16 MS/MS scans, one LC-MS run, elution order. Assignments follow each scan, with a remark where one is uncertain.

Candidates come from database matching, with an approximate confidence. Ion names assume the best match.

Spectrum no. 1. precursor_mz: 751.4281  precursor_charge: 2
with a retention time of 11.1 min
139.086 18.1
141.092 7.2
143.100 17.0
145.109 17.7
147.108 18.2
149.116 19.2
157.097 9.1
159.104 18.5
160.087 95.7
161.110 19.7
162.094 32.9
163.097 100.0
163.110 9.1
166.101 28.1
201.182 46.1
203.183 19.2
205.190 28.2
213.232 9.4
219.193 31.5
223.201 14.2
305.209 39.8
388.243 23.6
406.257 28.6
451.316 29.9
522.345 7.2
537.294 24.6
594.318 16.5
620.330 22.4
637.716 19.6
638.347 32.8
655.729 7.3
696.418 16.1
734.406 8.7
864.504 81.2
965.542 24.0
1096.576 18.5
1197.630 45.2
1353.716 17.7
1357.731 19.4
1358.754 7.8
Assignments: whole tag at 305.209 | b1 at 406.257 | y1 at 451.316 | y2 at 522.345 | b2 at 537.294 | b3-H2O at 620.330 | b3 at 638.347 | y4 at 696.418 | y6 at 864.504 | y7 at 965.542 | y8 at 1096.576
Top hit: [iTRAQ8plex]-TMTPASSAK[iTRAQ8plex]
Assignment confidence: almost certain
Mods: an iTRAQ 8-plex tag on the N-terminus and an iTRAQ 8-plex tag on K9
Molecular formula: C50[13C]14H112N16[15N]2O20S
Intensity explained: 31%
Cleavages seen: 6 of 8
Observed mass: 1500.842 Da

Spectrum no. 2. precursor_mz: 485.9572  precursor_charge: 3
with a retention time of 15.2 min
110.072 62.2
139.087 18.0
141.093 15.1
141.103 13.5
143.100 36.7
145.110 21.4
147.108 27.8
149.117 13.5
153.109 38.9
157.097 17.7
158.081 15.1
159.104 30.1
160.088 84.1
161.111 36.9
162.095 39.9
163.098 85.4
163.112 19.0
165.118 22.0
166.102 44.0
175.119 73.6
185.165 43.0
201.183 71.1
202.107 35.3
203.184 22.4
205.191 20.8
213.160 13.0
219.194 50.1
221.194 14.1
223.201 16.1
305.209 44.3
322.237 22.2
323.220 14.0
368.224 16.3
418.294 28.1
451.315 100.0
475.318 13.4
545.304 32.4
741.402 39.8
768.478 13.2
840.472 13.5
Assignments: b1 at 418.294 | y1 at 451.315 | b2 at 475.318
Top hit: [iTRAQ8plex]-IGSTDNIK[iTRAQ8plex]
Assignment confidence: highly likely
Mods: an iTRAQ 8-plex tag on the N-terminus and an iTRAQ 8-plex tag on K8
Molecular formula: C49[13C]14H110N16[15N]2O20
Intensity explained: 11%
Cleavages seen: 3 of 7
Observed mass: 1454.850 Da

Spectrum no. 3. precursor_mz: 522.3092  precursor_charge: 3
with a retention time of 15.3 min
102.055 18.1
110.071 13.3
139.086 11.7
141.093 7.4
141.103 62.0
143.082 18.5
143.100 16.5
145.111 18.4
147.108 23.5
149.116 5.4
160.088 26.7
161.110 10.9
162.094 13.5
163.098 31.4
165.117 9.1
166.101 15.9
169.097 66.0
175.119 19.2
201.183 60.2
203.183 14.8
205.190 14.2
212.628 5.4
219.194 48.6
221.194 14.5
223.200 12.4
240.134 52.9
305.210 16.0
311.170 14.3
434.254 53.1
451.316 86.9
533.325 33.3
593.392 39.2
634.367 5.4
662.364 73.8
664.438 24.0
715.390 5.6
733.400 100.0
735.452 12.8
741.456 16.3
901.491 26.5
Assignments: imm E at 102.055 | internal-AP-CO at 141.103 | internal-AA at 143.082 | internal-AP at 169.097 | internal-APA at 240.134 | whole tag at 305.210 | internal-APAA at 311.170 | b1 at 434.254 | y1 at 451.316 | b2 at 533.325 | y3 at 593.392 | a3 at 634.367 | b3 at 662.364 | b4-H2O at 715.390 | b4 at 733.400 | b6 at 901.491
Top hit: [iTRAQ8plex]-EVEAPAAAAK[iTRAQ8plex]
Assignment confidence: almost certain
Mods: an iTRAQ 8-plex tag on the N-terminus and an iTRAQ 8-plex tag on K10
Molecular formula: C55[13C]14H117N17[15N]2O21
Intensity explained: 60%
Cleavages seen: 7 of 9
Protein: Neuromodulin (A0A3Q1GSC1)
Residues: 171-180
Observed mass: 1563.906 Da

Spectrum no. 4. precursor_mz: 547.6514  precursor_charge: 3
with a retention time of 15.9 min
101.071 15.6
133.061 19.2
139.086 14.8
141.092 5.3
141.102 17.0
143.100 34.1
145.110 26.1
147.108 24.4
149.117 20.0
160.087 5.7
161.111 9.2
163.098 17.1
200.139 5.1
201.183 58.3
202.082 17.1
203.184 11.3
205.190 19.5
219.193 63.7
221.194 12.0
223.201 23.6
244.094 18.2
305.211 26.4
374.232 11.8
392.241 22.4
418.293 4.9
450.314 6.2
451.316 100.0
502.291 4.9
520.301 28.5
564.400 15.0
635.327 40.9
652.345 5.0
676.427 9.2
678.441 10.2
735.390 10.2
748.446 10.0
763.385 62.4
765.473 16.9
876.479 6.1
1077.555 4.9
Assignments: imm Q at 101.071 | internal-SN at 202.082 | internal-QD at 244.094 | whole tag at 305.211 | y4-H2O^2 at 374.232 | b1 at 392.241 | y1 at 451.316 | b2-H2O at 502.291 | b2 at 520.301 | y2 at 564.400 | b3 at 635.327 | y3 at 678.441 | a4 at 735.390 | y4-NH3 at 748.446 | b4 at 763.385 | y4 at 765.473
Top hit: [iTRAQ8plex]-SQDQISNIK[iTRAQ8plex]
Assignment confidence: almost certain
Mods: an iTRAQ 8-plex tag on the N-terminus and an iTRAQ 8-plex tag on K9
Molecular formula: C56[13C]14H121N19[15N]2O23
Intensity explained: 49%
Cleavages seen: 8 of 8
Protein: LIM and SH3 domain protein 1 (A0A3Q1G7V0)
Residues: 113-121
Observed mass: 1639.932 Da

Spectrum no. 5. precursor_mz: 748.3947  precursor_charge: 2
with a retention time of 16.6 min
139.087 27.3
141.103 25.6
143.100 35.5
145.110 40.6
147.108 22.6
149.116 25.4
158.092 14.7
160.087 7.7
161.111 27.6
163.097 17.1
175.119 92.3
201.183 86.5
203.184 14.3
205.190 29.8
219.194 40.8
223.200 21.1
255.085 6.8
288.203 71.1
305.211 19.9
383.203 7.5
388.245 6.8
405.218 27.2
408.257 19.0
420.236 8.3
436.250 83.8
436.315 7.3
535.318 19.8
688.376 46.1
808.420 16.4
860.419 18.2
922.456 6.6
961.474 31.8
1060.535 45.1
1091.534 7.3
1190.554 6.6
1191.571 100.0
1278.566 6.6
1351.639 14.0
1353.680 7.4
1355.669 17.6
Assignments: y1-NH3 at 158.092 | y1 at 175.119 | whole tag at 305.211 | a1 at 408.257 | b1 at 436.250 | b2 at 535.318 | y6 at 688.376 | b5 at 808.420 | y8 at 860.419 | b6 at 922.456 | y9 at 961.474 | y10 at 1060.535
Top hit: [iTRAQ8plex]-MVTGDNINTAR
Assignment confidence: almost certain
Mods: an iTRAQ 8-plex tag on the N-terminus
Molecular formula: C54[13C]7H106N19[15N]O21S
Intensity explained: 37%
Cleavages seen: 6 of 10
Observed mass: 1494.775 Da

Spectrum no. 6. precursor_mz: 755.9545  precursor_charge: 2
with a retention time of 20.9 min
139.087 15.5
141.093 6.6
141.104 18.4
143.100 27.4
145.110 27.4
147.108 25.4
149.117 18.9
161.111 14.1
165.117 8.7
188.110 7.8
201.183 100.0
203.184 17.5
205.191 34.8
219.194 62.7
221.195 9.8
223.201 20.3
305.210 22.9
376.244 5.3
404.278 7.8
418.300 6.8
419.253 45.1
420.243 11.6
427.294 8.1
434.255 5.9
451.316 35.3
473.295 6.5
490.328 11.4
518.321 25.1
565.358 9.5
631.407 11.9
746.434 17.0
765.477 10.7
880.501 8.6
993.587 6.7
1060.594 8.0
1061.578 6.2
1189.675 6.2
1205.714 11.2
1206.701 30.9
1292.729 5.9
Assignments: whole tag at 305.210 | b1 at 419.253 | y1 at 451.316 | a2 at 490.328 | b2 at 518.321 | y2 at 565.358 | b3 at 631.407 | b4 at 746.434 | y4 at 765.477 | y5 at 880.501 | y6 at 993.587 | b7 at 1060.594
Top hit: [iTRAQ8plex]-NVIDSLNK[iTRAQ8plex]
Assignment confidence: almost certain
Mods: an iTRAQ 8-plex tag on the N-terminus and an iTRAQ 8-plex tag on K8
Molecular formula: C52[13C]14H115N17[15N]2O20
Intensity explained: 29%
Cleavages seen: 6 of 7
Protein: Neuronal intermediate filament family member 2 (A0A3Q1G6P4)
Residues: 312-319
Observed mass: 1509.894 Da

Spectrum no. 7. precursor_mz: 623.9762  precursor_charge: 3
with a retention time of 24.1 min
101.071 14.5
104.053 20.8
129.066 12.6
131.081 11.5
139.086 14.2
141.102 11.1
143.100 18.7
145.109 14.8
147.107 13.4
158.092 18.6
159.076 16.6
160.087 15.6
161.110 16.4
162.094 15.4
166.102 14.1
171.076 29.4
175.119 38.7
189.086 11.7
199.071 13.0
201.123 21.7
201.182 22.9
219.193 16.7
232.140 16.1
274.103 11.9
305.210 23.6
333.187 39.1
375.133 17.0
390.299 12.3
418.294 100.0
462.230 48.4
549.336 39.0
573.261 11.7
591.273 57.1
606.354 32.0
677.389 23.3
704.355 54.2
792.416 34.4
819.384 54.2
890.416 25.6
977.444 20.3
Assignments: internal-GA-CO at 101.071 | imm M at 104.053 | internal-GA at 129.066 | internal-SA-CO at 131.081 | y1-NH3 at 158.092 | internal-SA at 159.076 | internal-TS-H2O at 171.076 | y1 at 175.119 | internal-TS at 189.086 | y2 at 232.140 | internal-SAD at 274.103 | whole tag at 305.210 | y3 at 333.187 | internal-MGAD at 375.133 | a1 at 390.299 | b1 at 418.294 | y4 at 462.230 | b2 at 549.336 | y5-H2O at 573.261 | y5 at 591.273 | b3 at 606.354 | b4 at 677.389 | y6 at 704.355 | b5 at 792.416 | y7 at 819.384 | y8 at 890.416 | y9 at 977.444
Top hit: [iTRAQ8plex]-IMGADTSADLEETGR
Assignment confidence: almost certain
Mods: an iTRAQ 8-plex tag on the N-terminus
Molecular formula: C69[13C]7H128N21[15N]O30S
Intensity explained: 79%
Cleavages seen: 14 of 14
Observed mass: 1868.907 Da

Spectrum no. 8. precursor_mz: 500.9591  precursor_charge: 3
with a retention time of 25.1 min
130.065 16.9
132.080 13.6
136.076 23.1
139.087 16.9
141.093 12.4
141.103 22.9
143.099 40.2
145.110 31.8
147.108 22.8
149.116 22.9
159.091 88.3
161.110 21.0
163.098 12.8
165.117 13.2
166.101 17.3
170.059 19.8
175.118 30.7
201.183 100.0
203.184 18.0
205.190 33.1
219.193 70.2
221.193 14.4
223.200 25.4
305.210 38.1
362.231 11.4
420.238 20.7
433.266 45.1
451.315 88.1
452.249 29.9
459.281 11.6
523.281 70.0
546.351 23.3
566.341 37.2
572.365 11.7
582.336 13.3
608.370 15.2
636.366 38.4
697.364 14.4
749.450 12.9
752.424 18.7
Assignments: imm W at 159.091 | whole tag at 305.210 | y1 at 451.315 | b1 at 452.249 | b2-CH4SO at 459.281 | b2 at 523.281 | y2 at 566.341 | b3-CH4SO at 572.365 | a3 at 608.370 | b3 at 636.366 | b4 at 749.450 | y3 at 752.424
Top hit: [iTRAQ8plex]-M[Oxidation]ALIWDK[iTRAQ8plex]
Assignment confidence: highly likely
Other candidates: [iTRAQ8plex]-MSIIWDK[iTRAQ8plex] [less likely]
Mods: an iTRAQ 8-plex tag on the N-terminus, oxidation on M1 and an iTRAQ 8-plex tag on K7
Molecular formula: C55[13C]14H113N15[15N]2O17S
Intensity explained: 39%
Cleavages seen: 6 of 6
Protein: Dihydropyrimidinase like 3 (A0A3Q1GHY4)
Residues: 362-368
Observed mass: 1499.855 Da

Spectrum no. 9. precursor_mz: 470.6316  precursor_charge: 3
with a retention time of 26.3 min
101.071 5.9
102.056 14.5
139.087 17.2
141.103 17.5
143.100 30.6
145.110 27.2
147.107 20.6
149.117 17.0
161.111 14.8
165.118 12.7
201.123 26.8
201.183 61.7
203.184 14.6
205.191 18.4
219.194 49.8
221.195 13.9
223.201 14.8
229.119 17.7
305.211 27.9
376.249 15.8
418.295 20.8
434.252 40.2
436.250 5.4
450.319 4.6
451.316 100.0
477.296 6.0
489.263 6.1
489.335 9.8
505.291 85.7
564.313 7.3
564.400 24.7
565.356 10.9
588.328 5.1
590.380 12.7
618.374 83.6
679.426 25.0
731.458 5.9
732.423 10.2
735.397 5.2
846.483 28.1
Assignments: imm E at 102.056 | internal-LD-CO at 201.123 | internal-LD at 229.119 | whole tag at 305.211 | b1 at 434.252 | y1 at 451.316 | a2 at 477.296 | b2 at 505.291 | y2 at 564.400 | a3 at 590.380 | b3 at 618.374 | y3 at 679.426 | b4 at 731.458 | b5 at 846.483
Top hit: [iTRAQ8plex]-EALLDIK[iTRAQ8plex]
Assignment confidence: highly likely
Other candidates: [iTRAQ8plex]-EAILDIK[iTRAQ8plex] [less likely]
Mods: an iTRAQ 8-plex tag on the N-terminus and an iTRAQ 8-plex tag on K7
Molecular formula: C50[13C]14H112N14[15N]2O18
Intensity explained: 53%
Cleavages seen: 6 of 6
Observed mass: 1408.873 Da

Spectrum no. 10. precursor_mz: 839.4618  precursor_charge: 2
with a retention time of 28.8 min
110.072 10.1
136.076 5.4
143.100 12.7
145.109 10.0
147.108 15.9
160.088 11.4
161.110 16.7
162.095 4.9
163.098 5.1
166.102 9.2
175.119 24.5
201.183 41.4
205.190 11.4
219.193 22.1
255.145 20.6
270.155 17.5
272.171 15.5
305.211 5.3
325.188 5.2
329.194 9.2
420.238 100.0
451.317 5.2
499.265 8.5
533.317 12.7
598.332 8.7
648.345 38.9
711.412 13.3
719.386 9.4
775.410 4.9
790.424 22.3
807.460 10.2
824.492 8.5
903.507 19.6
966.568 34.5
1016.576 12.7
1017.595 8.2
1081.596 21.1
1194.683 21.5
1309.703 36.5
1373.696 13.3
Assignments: y1 at 175.119 | y2-NH3 at 255.145 | y2 at 272.171 | whole tag at 305.211 | b1 at 420.238 | b2 at 533.317 | y6-CH4SO at 598.332 | b3 at 648.345 | y7-CH4SO at 711.412 | b4 at 719.386 | y7 at 775.410 | b5 at 790.424 | prec-CH4SO^2 at 807.460 | y8-CH4SO at 824.492 | b6 at 903.507 | y10-CH4SO at 966.568 | b7 at 1016.576 | y11-CH4SO at 1081.596 | y12-CH4SO at 1194.683
Top hit: [iTRAQ8plex]-DIDAAILVGSM[Oxidation]PR
Assignment confidence: more likely than not
Other candidates: [iTRAQ8plex]-DLDAAILVGSM[Oxidation]PR [less likely]
Observed mass: 1676.909 Da

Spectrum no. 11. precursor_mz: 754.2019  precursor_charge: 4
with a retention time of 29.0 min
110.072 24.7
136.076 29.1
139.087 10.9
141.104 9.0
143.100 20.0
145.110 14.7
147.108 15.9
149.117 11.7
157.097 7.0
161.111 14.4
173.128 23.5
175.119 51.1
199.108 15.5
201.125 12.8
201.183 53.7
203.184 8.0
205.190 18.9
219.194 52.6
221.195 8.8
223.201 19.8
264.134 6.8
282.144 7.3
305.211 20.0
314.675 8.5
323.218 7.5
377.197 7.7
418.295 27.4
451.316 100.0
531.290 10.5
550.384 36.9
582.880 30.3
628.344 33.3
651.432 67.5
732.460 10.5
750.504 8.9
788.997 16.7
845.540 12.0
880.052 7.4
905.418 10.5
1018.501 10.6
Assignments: whole tag at 305.211 | b1 at 418.295 | y1 at 451.316 | y2 at 550.384 | b6^2 at 582.880 | y3 at 651.432 | b5 at 732.460 | y4 at 750.504 | b10^2 at 788.997 | b11^2 at 845.540 | b12-H2O^2 at 880.052
Top hit: [iTRAQ8plex]-IGGVTK[iTRAQ8plex]PTTIISVDGDTVTVK[iTRAQ8plex]
Assignment confidence: highly likely
Mods: an iTRAQ 8-plex tag on the N-terminus, an iTRAQ 8-plex tag on K6 and an iTRAQ 8-plex tag on K21
Molecular formula: C113[13C]21H233N32[15N]3O41
Intensity explained: 39%
Cleavages seen: 9 of 20
Observed mass: 3012.778 Da

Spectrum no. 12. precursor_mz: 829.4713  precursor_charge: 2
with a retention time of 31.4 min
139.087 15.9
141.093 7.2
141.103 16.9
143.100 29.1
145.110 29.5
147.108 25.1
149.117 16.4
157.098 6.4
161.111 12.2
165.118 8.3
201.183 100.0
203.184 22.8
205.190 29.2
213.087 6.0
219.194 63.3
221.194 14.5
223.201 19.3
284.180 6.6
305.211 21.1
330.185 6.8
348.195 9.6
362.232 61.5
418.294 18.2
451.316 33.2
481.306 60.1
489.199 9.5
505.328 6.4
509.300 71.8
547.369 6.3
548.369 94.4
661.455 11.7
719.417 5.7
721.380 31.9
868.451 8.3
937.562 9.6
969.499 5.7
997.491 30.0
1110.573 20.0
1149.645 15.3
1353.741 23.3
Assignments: internal-PD at 213.087 | whole tag at 305.211 | b1 at 362.232 | y1 at 451.316 | a2 at 481.306 | internal-PDFE at 489.199 | b2 at 509.300 | y2 at 548.369 | y3 at 661.455 | b4 at 721.380 | b5 at 868.451 | y5 at 937.562 | a6 at 969.499 | b6 at 997.491 | b7 at 1110.573 | y7 at 1149.645
Top hit: [iTRAQ8plex]-GFPDFELPK[iTRAQ8plex]
Assignment confidence: almost certain
Mods: an iTRAQ 8-plex tag on the N-terminus and an iTRAQ 8-plex tag on K9
Molecular formula: C65[13C]14H120N16[15N]2O20
Intensity explained: 50%
Cleavages seen: 7 of 8
Protein: Microtubule-associated protein 1Ab (A0A3Q1EYE7)
Residues: 1106-1114
Observed mass: 1656.928 Da

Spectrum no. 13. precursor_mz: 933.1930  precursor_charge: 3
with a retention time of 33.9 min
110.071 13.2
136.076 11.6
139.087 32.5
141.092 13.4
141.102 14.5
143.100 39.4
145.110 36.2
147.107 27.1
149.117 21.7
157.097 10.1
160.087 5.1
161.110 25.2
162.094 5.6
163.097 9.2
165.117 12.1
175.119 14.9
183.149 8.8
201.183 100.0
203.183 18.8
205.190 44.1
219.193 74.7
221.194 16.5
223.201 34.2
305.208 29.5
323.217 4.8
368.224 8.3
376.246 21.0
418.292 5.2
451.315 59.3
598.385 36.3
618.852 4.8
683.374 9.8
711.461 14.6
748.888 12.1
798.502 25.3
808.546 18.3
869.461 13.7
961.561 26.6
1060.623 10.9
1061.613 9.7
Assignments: imm Y at 136.076 | whole tag at 305.208 | b1 at 376.246 | y1 at 451.315 | y2 at 598.385 | b6^2 at 618.852 | b7^2 at 683.374 | y3 at 711.461 | b8^2 at 748.888 | y4 at 798.502 | b2 at 808.546 | b10^2 at 869.461 | y5 at 961.561 | y6 at 1060.623
Top hit: [iTRAQ8plex]-AK[iTRAQ8plex]PTDDEMLQVYSLFK[iTRAQ8plex]
Assignment confidence: almost certain
Mods: an iTRAQ 8-plex tag on the N-terminus, an iTRAQ 8-plex tag on K2 and an iTRAQ 8-plex tag on K16
Molecular formula: C106[13C]21H205N28[15N]3O36S
Intensity explained: 33%
Cleavages seen: 11 of 15
Observed mass: 2796.557 Da

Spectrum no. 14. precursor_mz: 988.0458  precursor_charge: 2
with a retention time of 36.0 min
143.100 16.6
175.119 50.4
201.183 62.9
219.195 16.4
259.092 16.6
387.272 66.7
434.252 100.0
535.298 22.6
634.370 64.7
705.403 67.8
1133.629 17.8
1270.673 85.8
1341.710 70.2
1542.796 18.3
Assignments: y1 at 175.119 | y3 at 387.272 | b1 at 434.252 | b2 at 535.298 | b3 at 634.370 | b4 at 705.403 | y12 at 1270.673 | y13 at 1341.710
Top hit: [iTRAQ8plex]-ETVAPGEALLGMDLVR
Assignment confidence: highly likely
Mods: an iTRAQ 8-plex tag on the N-terminus
Molecular formula: C79[13C]7H147N22[15N]O27S
Intensity explained: 78%
Cleavages seen: 6 of 15
Observed mass: 1974.077 Da

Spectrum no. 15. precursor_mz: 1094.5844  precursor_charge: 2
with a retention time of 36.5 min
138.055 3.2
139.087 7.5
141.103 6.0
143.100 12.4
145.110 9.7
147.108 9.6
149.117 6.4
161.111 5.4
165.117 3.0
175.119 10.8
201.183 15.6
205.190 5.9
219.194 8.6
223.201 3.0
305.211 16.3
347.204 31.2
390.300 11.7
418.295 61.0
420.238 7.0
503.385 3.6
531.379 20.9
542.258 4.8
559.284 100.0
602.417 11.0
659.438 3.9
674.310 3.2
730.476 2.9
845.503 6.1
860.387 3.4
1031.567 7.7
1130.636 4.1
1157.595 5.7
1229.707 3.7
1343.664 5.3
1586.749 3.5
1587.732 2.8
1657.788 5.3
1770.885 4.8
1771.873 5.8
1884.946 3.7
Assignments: y1 at 175.119 | whole tag at 305.211 | y3 at 347.204 | a1 at 390.300 | b1 at 418.295 | a2 at 503.385 | b2 at 531.379 | y5-NH3 at 542.258 | y5 at 559.284 | b3 at 602.417 | b4 at 659.438 | y6 at 674.310 | b5 at 730.476 | b6 at 845.503 | y7 at 860.387 | b8 at 1031.567 | b9 at 1130.636 | y10 at 1157.595 | b10 at 1229.707 | y12 at 1343.664 | y15 at 1586.749 | y16 at 1657.788 | y17 at 1770.885 | y17 M+1 at 1771.873
Top hit: [iTRAQ8plex]-IIAGADADVVVWDPDATR
Assignment confidence: almost certain
Mods: an iTRAQ 8-plex tag on the N-terminus
Molecular formula: C90[13C]7H154N25[15N]O31
Intensity explained: 75%
Cleavages seen: 14 of 17
Protein: Dihydropyrimidinase like 5b (A0A3Q1EZZ6)
Residues: 394-411
Observed mass: 2187.154 Da

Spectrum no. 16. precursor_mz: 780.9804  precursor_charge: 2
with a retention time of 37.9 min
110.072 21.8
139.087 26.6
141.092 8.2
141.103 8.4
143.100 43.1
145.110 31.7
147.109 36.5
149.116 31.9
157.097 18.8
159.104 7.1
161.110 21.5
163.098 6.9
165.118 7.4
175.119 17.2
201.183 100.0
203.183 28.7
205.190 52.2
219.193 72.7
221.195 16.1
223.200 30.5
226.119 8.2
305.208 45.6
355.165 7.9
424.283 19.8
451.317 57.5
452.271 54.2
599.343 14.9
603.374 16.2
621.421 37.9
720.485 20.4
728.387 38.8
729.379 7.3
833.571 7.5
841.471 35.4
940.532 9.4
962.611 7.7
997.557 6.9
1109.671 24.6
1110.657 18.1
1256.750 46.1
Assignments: whole tag at 305.208 | a1 at 424.283 | y1 at 451.317 | b1 at 452.271 | b2 at 599.343 | y3 at 621.421 | y4 at 720.485 | b3 at 728.387 | y5 at 833.571 | b4 at 841.471 | b5 at 940.532 | y6 at 962.611 | b6 at 997.557 | y7 at 1109.671 | b7 at 1110.657
Top hit: [iTRAQ8plex]-FFELVGLK[iTRAQ8plex]
Assignment confidence: almost certain
Mods: an iTRAQ 8-plex tag on the N-terminus and an iTRAQ 8-plex tag on K8
Molecular formula: C62[13C]14H121N15[15N]2O17
Intensity explained: 37%
Cleavages seen: 7 of 7
Protein: Parvalbumin (A0A3Q1EBK5)
Residues: 30-37
Observed mass: 1559.946 Da

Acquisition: Species sampled: Acanthochromis polyacanthus. Sample details: material: whole brain; time: juvenile, 5 weeks old; extract: protein, tryptic peptides, SCX fractionated; mixed channels: control and elevated CO2 (short-term, long-term, inter-generational) for sensitive and tolerant parental phenotypes. Digestion protease: trypsin. Data were collected on Q Exactive HF.